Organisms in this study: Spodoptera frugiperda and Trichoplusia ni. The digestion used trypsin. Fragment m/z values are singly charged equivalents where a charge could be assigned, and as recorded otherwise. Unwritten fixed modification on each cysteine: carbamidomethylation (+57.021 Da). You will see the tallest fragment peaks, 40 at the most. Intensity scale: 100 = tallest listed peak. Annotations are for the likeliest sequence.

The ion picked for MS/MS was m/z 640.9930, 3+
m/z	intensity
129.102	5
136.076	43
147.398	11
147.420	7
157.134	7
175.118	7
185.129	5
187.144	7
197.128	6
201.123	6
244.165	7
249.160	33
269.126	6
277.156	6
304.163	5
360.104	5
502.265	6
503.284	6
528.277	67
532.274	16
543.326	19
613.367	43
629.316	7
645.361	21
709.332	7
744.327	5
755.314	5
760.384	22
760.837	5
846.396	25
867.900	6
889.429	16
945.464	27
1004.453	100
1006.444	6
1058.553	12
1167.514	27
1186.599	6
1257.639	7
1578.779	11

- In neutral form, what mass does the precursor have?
  1919.957 Da, where the mass equals 3 times (m/z − 1.00728).

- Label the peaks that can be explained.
  244.17 y2 | 709.33 y6 | 846.40 y7 | 945.46 y8 | 1058.55 y9 | 1186.60 y10 | 1257.64 y11 | 629.32 y11++ | 1578.78 y14 | 129.10 y1-H2O | 197.13 b2-H2O | 187.14 a2 | 136.08 imm(Y)

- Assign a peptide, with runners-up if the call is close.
    ITQSAYAQIVHYGMNPK	99%

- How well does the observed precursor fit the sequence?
  With a calculated m/z of 640.9927, the error comes to +0.4 ppm.

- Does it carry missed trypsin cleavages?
  None were missed.

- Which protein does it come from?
  AFG3-like protein 2 (LOC118277864, A0A2H1WV73, Spodoptera frugiperda), residues 624 to 640 (other genes whose proteins hold it: 1).

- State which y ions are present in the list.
  y2, y6, y7, y8, y9, y10, y11 and y14.